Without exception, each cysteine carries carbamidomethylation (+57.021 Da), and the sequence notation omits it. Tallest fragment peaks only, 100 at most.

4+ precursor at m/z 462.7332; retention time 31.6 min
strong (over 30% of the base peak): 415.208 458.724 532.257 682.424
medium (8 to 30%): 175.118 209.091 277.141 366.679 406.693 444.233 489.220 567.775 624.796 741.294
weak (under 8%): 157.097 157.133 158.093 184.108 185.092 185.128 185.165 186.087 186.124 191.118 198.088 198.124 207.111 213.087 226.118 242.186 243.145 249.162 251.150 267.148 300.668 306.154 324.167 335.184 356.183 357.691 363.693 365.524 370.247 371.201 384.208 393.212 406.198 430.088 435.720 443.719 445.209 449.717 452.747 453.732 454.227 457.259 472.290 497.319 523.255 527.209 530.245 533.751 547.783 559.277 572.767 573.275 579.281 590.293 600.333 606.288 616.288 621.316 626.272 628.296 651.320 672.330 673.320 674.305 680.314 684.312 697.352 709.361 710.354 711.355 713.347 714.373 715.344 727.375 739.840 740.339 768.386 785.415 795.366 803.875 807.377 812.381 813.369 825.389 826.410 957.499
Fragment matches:
| m/z | ion |
|---|---|
| 175.118 | y1 +R |
| 489.220 | y4 +PGC |
| 366.679 | y6^2 +SR |
| 415.208 | y7^2 +P |
| 277.141 | y7^3 |
| 458.724 | y8^2 +S |
| 306.154 | y8^3 |
| 532.257 | y9^2 +F |
| 567.775 | y10^2 +A |
| 624.796 | y11^2 +N |
| 739.840 | y13^2 +TE |
| 803.875 | y14^2 +Q |
| 242.186 | b2 +LK |
| 370.247 | b3 +Q |
| 600.333 | b5 +TE |
| 300.668 | b5^2 |
| 714.373 | b6 +N |
| 357.691 | b6^2 |
| 785.415 | b7 +A |
| 393.212 | b7^2 |
| 158.093 | y1-NH3 |
| 628.296 | y5-NH3 |
| 812.381 | y7-NH3 |
| 406.198 | y7-H2O^2 |
| 406.693 | y7-NH3^2 |
| 449.717 | y8-H2O^2 |
| 523.255 | y9-H2O^2 |
| 616.288 | y11-NH3^2 |
| 680.314 | y12-H2O^2 |
| 795.366 | y14-NH3^2 |
| 697.352 | b6-NH3 |
| 768.386 | b7-NH3 |
| 384.208 | b7-H2O^2 |
| 157.097 | int(SP-CO) |
| 185.092 | int(SP) |
| 186.087 | int(NA) |
| 740.339 | y13^2 isotope |
Candidate sequences:
1. LKQTENAFSPSRPGCR [99%]
Molecular formula: C77H126N26O25S | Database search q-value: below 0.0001 | Observed mass: 1846.904 Da | Order not fixed by the main ion series: L1-K2, T4-E5, S11-R12, P13-C15

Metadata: The sample is from Cricetulus griseus. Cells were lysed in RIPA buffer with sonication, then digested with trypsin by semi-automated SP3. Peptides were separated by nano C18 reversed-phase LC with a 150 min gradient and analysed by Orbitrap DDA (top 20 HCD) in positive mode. Conditions of this sample: strain: CHO-K1 (monoclonal antibody producing); material: cells; medium: SFM-II; treatment: temperature shift to 31 °C. Cleavage enzyme: trypsin. The mass spectrometer used was Orbitrap Eclipse, with HCD as the fragmentation method.